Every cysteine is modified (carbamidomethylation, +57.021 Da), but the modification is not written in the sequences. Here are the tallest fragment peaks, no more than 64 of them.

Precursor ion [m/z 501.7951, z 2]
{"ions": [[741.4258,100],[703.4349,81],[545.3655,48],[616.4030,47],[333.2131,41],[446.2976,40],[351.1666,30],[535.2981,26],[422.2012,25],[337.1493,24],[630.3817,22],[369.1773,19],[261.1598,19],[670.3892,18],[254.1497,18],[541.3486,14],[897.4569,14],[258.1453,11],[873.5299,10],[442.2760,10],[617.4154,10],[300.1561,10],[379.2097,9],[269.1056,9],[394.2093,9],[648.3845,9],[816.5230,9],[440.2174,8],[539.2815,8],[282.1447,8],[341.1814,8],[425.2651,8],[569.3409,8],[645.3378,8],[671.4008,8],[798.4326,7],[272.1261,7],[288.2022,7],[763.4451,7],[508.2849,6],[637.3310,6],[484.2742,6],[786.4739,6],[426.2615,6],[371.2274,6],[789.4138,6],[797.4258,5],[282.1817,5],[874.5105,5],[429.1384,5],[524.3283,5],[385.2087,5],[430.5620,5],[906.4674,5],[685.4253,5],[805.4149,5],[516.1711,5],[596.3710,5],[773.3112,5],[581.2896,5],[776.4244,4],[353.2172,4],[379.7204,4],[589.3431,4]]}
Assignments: 333.21 -> y3 +SVK, 446.30 -> y4 +I, 545.37 -> y5 +V, 616.40 -> y6 +A, 703.43 -> y7 +S, 816.52 -> y8 +L, 300.16 -> b3 +EGL, 685.43 -> y7-H2O, 282.14 -> b3-H2O, 369.18 -> b4-H2O, 440.22 -> b5-H2O, 539.28 -> b6-H2O, 258.15 -> internal GLS, 371.23 -> internal LSAV
Shortlist:
1. EGLSAVISVK (0.99)
Elemental formula: C44H79N11O15 | Calculated monoisotopic mass: 1001.5757 Da | Mass error: -0.1 ppm | Bond coverage: 6 of 9 | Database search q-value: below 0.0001 | Organism: Myxococcus xanthus | Observed mass: 1001.576 Da
Likely interfering peptide: MHCSISGVGDVLVK [z=3] - 269.11 -> b2, 429.14 -> b3, 516.17 -> b4, 630.38 -> y6, 773.31 -> b7, 786.47 -> y8

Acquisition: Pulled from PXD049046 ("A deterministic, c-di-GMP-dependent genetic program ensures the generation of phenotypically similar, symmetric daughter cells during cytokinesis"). The sample was sourced from Myxococcus xanthus. Sample details: material: cells; treatment: biotin 100 µM and cephalexin 35 µg/ml; time: 4 h; medium: 1% CTT liquid medium; extract: streptavidin enrichment of biotinylated proteins, on-bead tryptic digest. Proteolysis was carried out with trypsin. The fragmentation method was HCD, and the measurements were made on Orbitrap Exploris 480.